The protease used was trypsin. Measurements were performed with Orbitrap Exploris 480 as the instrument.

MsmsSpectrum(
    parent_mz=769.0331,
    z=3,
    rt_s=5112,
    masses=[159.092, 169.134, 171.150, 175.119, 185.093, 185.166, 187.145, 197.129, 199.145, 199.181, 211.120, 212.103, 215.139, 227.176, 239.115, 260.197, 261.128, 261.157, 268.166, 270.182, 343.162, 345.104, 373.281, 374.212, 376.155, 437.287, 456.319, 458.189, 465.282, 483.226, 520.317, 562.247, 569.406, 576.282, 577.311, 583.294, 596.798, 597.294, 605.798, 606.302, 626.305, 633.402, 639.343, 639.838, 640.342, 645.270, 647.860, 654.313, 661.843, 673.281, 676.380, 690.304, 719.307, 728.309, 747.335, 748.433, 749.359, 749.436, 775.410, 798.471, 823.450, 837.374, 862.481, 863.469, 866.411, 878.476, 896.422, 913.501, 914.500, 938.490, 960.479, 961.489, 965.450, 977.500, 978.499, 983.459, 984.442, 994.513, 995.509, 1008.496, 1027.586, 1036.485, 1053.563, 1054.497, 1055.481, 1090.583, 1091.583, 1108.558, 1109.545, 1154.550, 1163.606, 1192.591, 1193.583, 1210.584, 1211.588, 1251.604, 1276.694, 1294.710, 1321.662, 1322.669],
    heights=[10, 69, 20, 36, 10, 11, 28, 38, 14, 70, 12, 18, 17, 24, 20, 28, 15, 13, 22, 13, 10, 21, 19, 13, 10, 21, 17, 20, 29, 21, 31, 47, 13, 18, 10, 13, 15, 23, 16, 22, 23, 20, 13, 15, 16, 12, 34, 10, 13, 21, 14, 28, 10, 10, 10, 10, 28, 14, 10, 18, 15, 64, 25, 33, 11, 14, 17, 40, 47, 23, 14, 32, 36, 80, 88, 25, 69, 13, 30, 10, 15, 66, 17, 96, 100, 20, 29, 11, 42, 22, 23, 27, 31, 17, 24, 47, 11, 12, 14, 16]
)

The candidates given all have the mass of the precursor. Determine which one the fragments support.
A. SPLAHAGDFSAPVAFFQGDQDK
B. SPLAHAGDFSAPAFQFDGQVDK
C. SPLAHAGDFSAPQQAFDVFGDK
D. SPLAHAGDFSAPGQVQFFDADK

SPLAHAGDFSAPVAFFQGDQDK, choice A. Match counts for b and y ions: 16 for A, 11 for B, 11 for C and 11 for D.

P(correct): 0.99
Annotation:
y5 562.247
y6 690.304
y7 837.374
y8 984.442
y9 1055.481
y10 1154.550
y11 1251.604
y11²⁺ 626.305
b2 185.093
b6 577.311
b8 749.359
b9 896.422
b10 983.459
b11 1054.497
b12²⁺ 576.282
b14 1321.662
y6-NH3 673.281
b10-H2O 965.450
b10-H2O²⁺ 483.226
b11-H2O 1036.485
a3 270.182
internal APV 268.166
b14 M+1 1322.669